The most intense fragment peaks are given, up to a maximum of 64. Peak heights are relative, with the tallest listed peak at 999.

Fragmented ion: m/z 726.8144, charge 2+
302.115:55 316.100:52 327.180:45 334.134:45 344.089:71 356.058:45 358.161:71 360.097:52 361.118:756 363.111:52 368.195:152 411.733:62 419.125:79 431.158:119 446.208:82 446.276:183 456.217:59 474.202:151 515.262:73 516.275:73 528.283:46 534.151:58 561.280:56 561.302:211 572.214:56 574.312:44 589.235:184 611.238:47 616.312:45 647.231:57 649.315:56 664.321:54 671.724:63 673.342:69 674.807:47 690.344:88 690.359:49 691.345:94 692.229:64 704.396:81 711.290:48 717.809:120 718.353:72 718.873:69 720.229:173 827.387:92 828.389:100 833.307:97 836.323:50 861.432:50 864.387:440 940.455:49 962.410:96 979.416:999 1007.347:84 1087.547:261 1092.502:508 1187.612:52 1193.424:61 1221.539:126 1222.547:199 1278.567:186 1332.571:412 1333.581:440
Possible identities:
1. C(pam)GEIDC(pam)EDWIK | confident
Elemental formula: C61H93N15O22S2
Calculated mass: 1451.6061 Da
Mass error: +5.6 ppm
Share of listed intensity explained: 53%
Source protein: Bifunctional glutamate/proline--tRNA ligase (EPRS1, P07814)
Organism: Homo sapiens
Observed mass: 1451.614 Da
Termini: one end was not made by the enzyme
Order not fixed by the main ion series: I10-K11
Fragment ions:
302.115 55 int DW
316.100 52 ?
327.180 45 ?
334.134 45 ?
344.089 71 ?
356.058 45 ?
358.161 71 int EID
360.097 52 ?
361.118 756 b3
363.111 52 ?
368.195 152 ?
411.733 62 ?
419.125 79 int DC(pam)E
431.158 119 int EDW
446.208 82 a4
446.276 183 y3
456.217 59 ?
474.202 151 b4
515.262 73 ?
516.275 73 ?
528.283 46 ?
534.151 58 int DC(pam)ED
561.280 56 ?
561.302 211 y4
572.214 56 ?
574.312 44 ?
589.235 184 b5
611.238 47 ?
616.312 45 ?
647.231 57 ?
649.315 56 ?
664.321 54 ?
671.724 63 ?
673.342 69 ?
674.807 47 ?
690.344 88 y5
690.359 49 ?
691.345 94 ?
692.229 64 ?
704.396 81 ?
711.290 48 ?
717.809 120 p-H2O++
718.353 72 ?
718.873 69 ?
720.229 173 ?
827.387 92 ?
828.389 100 ?
833.307 97 ?
836.323 50 ?
861.432 50 ?
864.387 440 y6
940.455 49 ?
962.410 96 ?
979.416 999 y7
1007.347 84 b8
1087.547 261 ?
1092.502 508 y8
1187.612 52 ?
1193.424 61 b9
1221.539 126 y9
1222.547 199 ?
1278.567 186 y10
1332.571 412 ?
1333.581 440 ?

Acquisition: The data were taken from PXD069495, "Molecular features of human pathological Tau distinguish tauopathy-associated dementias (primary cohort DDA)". Sample species: Homo sapiens. The sample was digested using trypsin. Instrument for these spectra: timsTOF Pro.